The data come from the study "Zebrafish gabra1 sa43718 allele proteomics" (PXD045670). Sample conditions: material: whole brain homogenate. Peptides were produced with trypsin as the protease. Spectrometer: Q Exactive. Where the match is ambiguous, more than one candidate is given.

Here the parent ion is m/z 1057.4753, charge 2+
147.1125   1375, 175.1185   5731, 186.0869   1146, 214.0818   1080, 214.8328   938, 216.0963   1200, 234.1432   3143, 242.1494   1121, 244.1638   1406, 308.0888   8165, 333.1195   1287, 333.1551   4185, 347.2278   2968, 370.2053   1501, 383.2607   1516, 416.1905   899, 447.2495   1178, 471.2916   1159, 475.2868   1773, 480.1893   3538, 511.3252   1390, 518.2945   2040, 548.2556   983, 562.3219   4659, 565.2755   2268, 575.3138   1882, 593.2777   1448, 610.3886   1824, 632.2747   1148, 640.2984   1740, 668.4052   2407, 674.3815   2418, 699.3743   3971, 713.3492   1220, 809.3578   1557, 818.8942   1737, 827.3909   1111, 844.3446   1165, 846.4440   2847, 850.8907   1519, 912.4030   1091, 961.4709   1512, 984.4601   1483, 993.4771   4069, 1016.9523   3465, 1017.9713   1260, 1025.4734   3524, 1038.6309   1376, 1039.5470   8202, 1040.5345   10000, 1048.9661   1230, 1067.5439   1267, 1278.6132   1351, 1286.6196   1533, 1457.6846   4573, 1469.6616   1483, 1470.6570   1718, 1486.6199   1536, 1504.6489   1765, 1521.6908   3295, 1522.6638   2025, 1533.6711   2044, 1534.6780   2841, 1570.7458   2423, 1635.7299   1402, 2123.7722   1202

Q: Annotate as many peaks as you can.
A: y5 (562.3219); b3 (333.1551); y6 (699.3743); b4 (480.1893); precursor-CH4SO++ (1025.4734); y2 (234.1432); y3 (347.2278); y7 (846.4440); a5 (565.2755); y4 (475.2868); y13-NH3 (1504.6489); y8 (961.4709); b5 (593.2777); y1 (147.1125); int. GQM(+15.99) (333.1195); precursor-NH3++ (1048.9661); b4-CH4SO (416.1905)

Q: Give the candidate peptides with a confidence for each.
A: FGQM(+15.99)LGNNM(+15.99)QDFHSQISK
Estimated probability: 99%

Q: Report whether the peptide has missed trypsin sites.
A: Missed cleavages: none.